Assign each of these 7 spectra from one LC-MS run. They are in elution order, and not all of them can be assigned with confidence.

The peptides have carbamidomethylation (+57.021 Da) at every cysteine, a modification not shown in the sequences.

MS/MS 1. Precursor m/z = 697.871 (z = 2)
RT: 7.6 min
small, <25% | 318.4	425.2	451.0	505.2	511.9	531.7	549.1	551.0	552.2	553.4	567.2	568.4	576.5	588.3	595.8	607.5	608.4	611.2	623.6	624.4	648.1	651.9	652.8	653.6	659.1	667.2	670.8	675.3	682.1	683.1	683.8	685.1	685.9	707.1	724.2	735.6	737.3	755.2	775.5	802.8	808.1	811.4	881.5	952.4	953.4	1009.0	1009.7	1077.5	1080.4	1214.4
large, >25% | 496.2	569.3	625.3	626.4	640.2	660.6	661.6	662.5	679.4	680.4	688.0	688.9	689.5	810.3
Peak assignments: 318.4 -> y2 +HR(+6.02) | 569.3 -> y5 +GGH | 640.2 -> y6 +A | 810.3 -> y8 +GL | 881.5 -> y9 +A | 952.4 -> y10 +A | 1009.7 -> y11 +G | 505.2 -> y11++ | 1080.4 -> y12 +A | 576.5 -> y13++ +A | 755.2 -> b10 | 1077.5 -> b14 | 1214.4 -> b15 +H | 552.2 -> y5-NH3 | 425.2 -> b6-H2O | 496.2 -> b7-H2O | 567.2 -> b8-H2O | 737.3 -> b10-H2O | 688.9 -> precursor-H2O++ | 811.4 -> y8 M+1 | 953.4 -> y10 M+1
Call: AATAAGAAGLAGGHHR(+6.02) (0.99)

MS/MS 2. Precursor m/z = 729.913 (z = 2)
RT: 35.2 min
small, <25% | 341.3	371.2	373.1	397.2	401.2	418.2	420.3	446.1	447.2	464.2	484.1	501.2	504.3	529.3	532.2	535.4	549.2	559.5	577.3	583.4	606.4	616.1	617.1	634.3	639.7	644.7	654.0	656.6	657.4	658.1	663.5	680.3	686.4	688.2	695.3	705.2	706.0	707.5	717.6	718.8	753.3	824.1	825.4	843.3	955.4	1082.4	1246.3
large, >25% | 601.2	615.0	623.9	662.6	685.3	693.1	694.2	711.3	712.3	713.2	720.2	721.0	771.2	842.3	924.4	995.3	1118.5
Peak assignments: 464.2 -> y4 | 634.3 -> y6 +VA | 771.2 -> y7 +H | 842.3 -> y8 +A | 955.4 -> y9 +L | 1118.5 -> y10 +Y | 623.9 -> y11++ +Q | 680.3 -> y12++ +I | 504.3 -> b4 | 688.2 -> b6 +LA | 825.4 -> b7 +H | 924.4 -> b8 +V | 1082.4 -> b10 +AS | 753.3 -> y7-H2O | 617.1 -> b5 or y6-NH3 | 721.0 -> precursor-H2O++ | 843.3 -> y8 M+1
Call: VIQYLAHVASSHK(+6.02) (0.99)

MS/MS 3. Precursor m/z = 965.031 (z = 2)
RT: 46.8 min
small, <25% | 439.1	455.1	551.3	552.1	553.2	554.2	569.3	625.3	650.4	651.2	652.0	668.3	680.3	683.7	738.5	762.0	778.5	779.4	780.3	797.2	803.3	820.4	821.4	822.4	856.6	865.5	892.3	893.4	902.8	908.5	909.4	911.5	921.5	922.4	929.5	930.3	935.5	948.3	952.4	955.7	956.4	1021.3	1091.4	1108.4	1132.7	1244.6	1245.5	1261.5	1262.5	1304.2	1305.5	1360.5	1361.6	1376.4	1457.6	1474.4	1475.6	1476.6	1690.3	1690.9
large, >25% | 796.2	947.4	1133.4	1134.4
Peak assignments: none made
Call: none found

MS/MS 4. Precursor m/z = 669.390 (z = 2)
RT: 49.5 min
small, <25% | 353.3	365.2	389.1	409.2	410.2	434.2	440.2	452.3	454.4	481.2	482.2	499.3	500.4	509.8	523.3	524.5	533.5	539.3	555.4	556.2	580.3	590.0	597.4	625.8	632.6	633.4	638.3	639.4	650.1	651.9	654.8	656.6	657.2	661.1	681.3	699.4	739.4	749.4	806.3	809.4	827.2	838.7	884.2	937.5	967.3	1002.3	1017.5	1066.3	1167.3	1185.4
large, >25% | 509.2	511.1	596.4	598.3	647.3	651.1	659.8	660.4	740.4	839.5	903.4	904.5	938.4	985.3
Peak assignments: 353.3 -> y3 +SLK(+6.02) | 454.4 -> y4 +T | 511.1 -> y5 +G | 639.4 -> y6 +Q | 740.4 -> y7 +T | 839.5 -> y8 +V | 938.4 -> y9 +V | 499.3 -> b5 | 598.3 -> b6 +V | 699.4 -> b7 +T | 827.2 -> b8 +Q | 985.3 -> b10 +GT | 481.2 -> b5-H2O | 580.3 -> b6-H2O | 681.3 -> b7-H2O | 809.4 -> b8-H2O | 660.4 -> precursor-H2O++ | 500.4 -> b5 M+1
Call: GTIQVVTQGTSLK(+6.02) (0.99)

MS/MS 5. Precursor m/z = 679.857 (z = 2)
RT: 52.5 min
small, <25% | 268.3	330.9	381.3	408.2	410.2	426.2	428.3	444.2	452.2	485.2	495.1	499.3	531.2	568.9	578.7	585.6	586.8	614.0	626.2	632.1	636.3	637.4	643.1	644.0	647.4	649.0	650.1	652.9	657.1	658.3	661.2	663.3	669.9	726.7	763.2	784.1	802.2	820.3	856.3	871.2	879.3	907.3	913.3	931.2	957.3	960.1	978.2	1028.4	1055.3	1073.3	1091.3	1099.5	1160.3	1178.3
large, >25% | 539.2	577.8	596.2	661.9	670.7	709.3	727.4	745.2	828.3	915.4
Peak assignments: 381.3 -> y3 +ISR(+6.02) | 452.2 -> y4 +A | 539.2 -> y5 +S | 596.2 -> y6 +G | 727.4 -> y7 +M | 828.3 -> y8 +T | 915.4 -> y9 +S | 1028.4 -> y10 +L | 1099.5 -> y11 +A | 330.9 -> b4 | 444.2 -> b5 +L | 531.2 -> b6 +S | 632.1 -> b7 +T | 763.2 -> b8 +M | 820.3 -> b9 +G | 907.3 -> b10 +S | 1178.3 -> b13 +AIS | 426.2 -> b5-H2O | 745.2 -> b8-H2O | 802.2 -> b9-H2O | 879.3 -> a10 | 670.7 -> precursor-H2O++
Call: TSAALSTMGSAISR(+6.02) (0.99)

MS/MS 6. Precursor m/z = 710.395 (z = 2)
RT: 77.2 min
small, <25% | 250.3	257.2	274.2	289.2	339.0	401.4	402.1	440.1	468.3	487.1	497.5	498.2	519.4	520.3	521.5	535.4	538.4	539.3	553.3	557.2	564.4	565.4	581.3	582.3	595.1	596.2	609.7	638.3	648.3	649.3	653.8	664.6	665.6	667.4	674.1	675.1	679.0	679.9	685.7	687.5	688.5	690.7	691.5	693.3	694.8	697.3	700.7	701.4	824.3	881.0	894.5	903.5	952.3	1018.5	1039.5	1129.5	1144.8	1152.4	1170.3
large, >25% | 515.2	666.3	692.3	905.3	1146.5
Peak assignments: 250.3 -> y2 +PK(+6.02) | 468.3 -> y4 +SM | 596.2 -> y6 +GA | 905.3 -> y9 +PVL | 1018.5 -> y10 +I | 1146.5 -> y11 +Q | 653.8 -> y12++ +C | 274.2 -> b2 +LC | 402.1 -> b3 +Q | 515.2 -> b4 +I | 824.3 -> b7 +PVL | 952.3 -> b9 +GA | 1039.5 -> b10 +S | 692.3 -> y7-NH3 | 487.1 -> a4 | 701.4 -> precursor-H2O++
Call: LCQIPVLGASMPK(+6.02) (0.99)

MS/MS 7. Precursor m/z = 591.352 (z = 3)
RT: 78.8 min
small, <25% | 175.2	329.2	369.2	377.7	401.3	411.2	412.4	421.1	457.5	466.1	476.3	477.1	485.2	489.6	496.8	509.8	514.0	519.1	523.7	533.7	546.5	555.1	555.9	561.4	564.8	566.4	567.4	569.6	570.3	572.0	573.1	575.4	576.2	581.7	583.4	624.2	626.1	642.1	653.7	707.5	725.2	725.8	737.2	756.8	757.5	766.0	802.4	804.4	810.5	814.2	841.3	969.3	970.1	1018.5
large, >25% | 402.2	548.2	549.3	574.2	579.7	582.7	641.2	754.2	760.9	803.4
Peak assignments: 803.4 -> y8 | 402.2 -> y8++ | 466.1 -> y9++ +Q | 1018.5 -> y10 +S | 509.8 -> y10++ | 566.4 -> y11++ +L | 766.0 -> y15++ | 641.2 -> b6 | 754.2 -> b7 +L | 377.7 -> b7++ | 841.3 -> b8 +S | 421.1 -> b8++ | 969.3 -> b9 +Q | 485.2 -> b9++ | 533.7 -> b10++ +P | 725.2 -> b14++ | 760.9 -> b15++ +A | 810.5 -> b16++ +V | 756.8 -> y15-H2O++ | 411.2 -> b4-NH3 | 624.2 -> b6-NH3 | 737.2 -> b7-NH3 | 476.3 -> b9-H2O++ | 642.1 -> b6 M+1 | 804.4 -> y8 M+1 | 970.1 -> b9 M+1
Call: LQVSNVLSQPLAQAAVK(+6.02) (0.90)

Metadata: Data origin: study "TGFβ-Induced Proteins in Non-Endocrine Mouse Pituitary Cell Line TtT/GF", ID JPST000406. Sample source (organism): Mus musculus. TtT/GF cells SILAC-labelled (light Arg/Lys vs 13C6 Arg/Lys); vehicle (light) mixed with TGFβ or SB431542 (heavy) samples; proteins fractionated into about 24 fractions; LC-MS/MS on LTQ Orbitrap. Sample conditions: strain: TtT/GF; material: cultured cells; silac mix: vehicle (light) and TGFβ (heavy); fraction: fraction 22. The protease here was trypsin. Instrument | LTQ Orbitrap. Expect fragment mass errors of up to 0.5 m/z.